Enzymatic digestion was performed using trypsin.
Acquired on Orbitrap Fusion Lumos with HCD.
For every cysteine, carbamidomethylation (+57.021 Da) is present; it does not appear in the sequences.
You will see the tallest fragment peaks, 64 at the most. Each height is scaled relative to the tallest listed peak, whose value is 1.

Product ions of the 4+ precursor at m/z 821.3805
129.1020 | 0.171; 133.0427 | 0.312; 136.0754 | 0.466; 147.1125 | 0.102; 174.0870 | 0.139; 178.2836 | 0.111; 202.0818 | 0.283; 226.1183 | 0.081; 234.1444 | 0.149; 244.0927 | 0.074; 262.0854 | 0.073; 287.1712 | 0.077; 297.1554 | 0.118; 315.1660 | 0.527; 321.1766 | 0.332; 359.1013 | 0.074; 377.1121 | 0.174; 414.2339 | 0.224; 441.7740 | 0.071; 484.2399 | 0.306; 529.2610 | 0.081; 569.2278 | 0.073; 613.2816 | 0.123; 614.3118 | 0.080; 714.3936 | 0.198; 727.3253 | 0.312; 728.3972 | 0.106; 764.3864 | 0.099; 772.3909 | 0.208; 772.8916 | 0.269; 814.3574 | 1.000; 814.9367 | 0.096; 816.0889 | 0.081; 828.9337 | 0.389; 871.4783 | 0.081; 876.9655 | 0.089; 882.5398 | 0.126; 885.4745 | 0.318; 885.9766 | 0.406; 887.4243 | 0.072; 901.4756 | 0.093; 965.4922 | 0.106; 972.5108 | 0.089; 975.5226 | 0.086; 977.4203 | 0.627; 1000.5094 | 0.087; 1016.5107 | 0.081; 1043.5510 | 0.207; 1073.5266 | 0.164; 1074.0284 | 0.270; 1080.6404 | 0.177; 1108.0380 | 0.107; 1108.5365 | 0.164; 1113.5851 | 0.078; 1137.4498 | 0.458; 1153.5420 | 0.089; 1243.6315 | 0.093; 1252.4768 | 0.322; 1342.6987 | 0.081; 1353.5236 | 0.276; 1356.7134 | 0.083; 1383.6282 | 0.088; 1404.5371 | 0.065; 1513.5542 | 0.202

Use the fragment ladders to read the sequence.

From precursor m/z 821.3805 and charge 4+, the neutral mass comes to 3281.493 Da.

y ladder, read from the C-terminal end, beginning with water plus a proton (19.018):
y1 147.1125: +128.0947 = K
y2 234.1444: +87.0319 = S
y3 321.1766: +87.0322 = S
y4 484.2399: +163.0633 = Y
y5 613.2816: +129.0417 = E
y6 727.3253: +114.0437 = N
y7 814.3574: +87.0321 = S
y8 977.4203: +163.0629 = Y
y9 1137.4498: +160.0295 = C(+57.02)
y10 1252.4768: +115.0270 = D
y11 1353.5236: +101.0468 = T
y12 1513.5542: +160.0306 = C(+57.02)
The gap from the last y ion to the whole peptide (MH+) is 1768.95, which corresponds to residues not identified by this step

Reading the b ions from the N-terminus, with a proton (1.007) as the start:
b2 202.0818: +201.0745 = a gap that fits N + S (order open)
b3 315.1660: +113.0842 = L/I
b4 414.2339: +99.0679 = V
b5 529.2610: +115.0271 = D
b? 901.4756: +372.2146 = residues not identified by this step
b? 972.5108: +71.0352 = A
b? 1043.5510: +71.0402 = A

From b 1043.5510, y 1513.5542 and the neutral mass: 726.40 = residues not identified by this step

Result: <201.0745>LVD<372.2146>AA<726.40>CTDCYSNEYSSK, incomplete where a mass is shown. L = Leu or Ile.

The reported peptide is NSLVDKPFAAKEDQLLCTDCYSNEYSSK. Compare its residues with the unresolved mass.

- NS: calculated 201.075, observed 201.0745
- KPF: calculated 372.216, observed 372.2146
- KEDQLL: calculated 726.391, observed 726.40
The whole peptide comes to 3281.486 Da, against 3281.493 measured.

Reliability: 99%
Assignments: 814.36 -> y7+; 977.42 -> y8+; 315.17 -> b3+; 136.08 -> immonium Y; 1137.45 -> y9+; 885.98 -> b16++ M+1; 828.93 -> b15++; 321.18 -> y3+; 1252.48 -> y10+; 885.47 -> b16++; 727.33 -> y6+; 133.04 -> immonium C(cam); 484.24 -> y4+; 202.08 -> b2+; 1353.52 -> y11+; 1074.03 -> b19++ M+1; 772.89 -> b14++ M+1; 414.23 -> b4+; 772.39 -> b14++; 1043.55 -> b10+; 1513.55 -> y12+; 377.11 -> CTD internal; 129.10 -> y1-H2O+; 1073.53 -> b19++; 234.14 -> y2+; 174.09 -> a2+; 613.28 -> y5+; 297.16 -> b3-H2O+; 965.49 -> b17++; 147.11 -> y1+; 901.48 -> b8+; 876.97 -> b16-NH3++; 972.51 -> b9+; 1153.54 -> b20++; 529.26 -> b5+; 287.17 -> a3+; 244.09 -> DQ internal; 359.10 -> CTD-H2O internal; 569.23 -> y9++; 262.09 -> CT internal